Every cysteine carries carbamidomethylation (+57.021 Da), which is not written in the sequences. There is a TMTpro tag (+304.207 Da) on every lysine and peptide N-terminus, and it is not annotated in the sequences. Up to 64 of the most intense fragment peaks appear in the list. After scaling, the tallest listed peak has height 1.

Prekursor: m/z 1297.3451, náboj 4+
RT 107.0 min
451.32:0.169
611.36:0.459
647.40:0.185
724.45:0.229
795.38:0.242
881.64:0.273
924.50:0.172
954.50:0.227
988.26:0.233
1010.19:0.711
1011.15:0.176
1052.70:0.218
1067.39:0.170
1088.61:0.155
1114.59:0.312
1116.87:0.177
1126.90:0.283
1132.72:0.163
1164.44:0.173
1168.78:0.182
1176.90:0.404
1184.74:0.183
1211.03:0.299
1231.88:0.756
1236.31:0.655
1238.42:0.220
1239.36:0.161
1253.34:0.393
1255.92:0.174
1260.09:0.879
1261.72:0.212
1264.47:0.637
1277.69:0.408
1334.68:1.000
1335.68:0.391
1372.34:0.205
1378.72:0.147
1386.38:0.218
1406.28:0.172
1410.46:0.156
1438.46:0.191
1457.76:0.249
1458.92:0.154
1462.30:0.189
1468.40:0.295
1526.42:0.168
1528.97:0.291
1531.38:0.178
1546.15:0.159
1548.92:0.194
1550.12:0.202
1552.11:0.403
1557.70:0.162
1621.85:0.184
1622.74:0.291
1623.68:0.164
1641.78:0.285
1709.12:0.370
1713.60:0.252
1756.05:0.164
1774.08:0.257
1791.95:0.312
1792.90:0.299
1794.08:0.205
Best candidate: VYGGCLCYGPPIEN[Deamidated]GFYYDM[Oxidation]YLEEGGVSSNDFSSLEALCK, likely or VYGGCLCYGPPIENGFYYDM[Oxidation]YLEEGGVSSN[Deamidated]DFSSLEALCK, unlikely
Localization is not certain.
From protein: Threonine--tRNA ligase 1, cytoplasmic (TARS1, P26639) | Location: 168-207
Ion assignments (top candidate):
y1	451.32
y2	611.36
y3	724.45
y4	795.38
y13 2+	881.64
y5	924.50
b6	954.50
y16 2+	988.26
y17 2+	1052.70
b7	1114.59
b8	1277.69
b9	1334.68
b9 isotope	1335.68
y22 2+	1386.38
y25 2+	1622.74
b12	1641.78
y27 2+	1709.12
b27 2+	1713.60

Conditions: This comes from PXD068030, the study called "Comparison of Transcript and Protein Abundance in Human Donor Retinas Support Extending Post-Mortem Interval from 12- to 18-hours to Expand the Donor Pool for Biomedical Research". Sample species: Homo sapiens. The sample: material: retina (macular punch inferior to fovea); mixed in multiplex: post-mortem interval 12 h and 18 h, 7 donors; fraction: high pH fraction 27% acetonitrile. Protease for the digest: trypsin. The measurements used Orbitrap Eclipse as the mass spectrometer and CID for fragmentation. Fragment masses are of low resolution, good to about 0.5 m/z.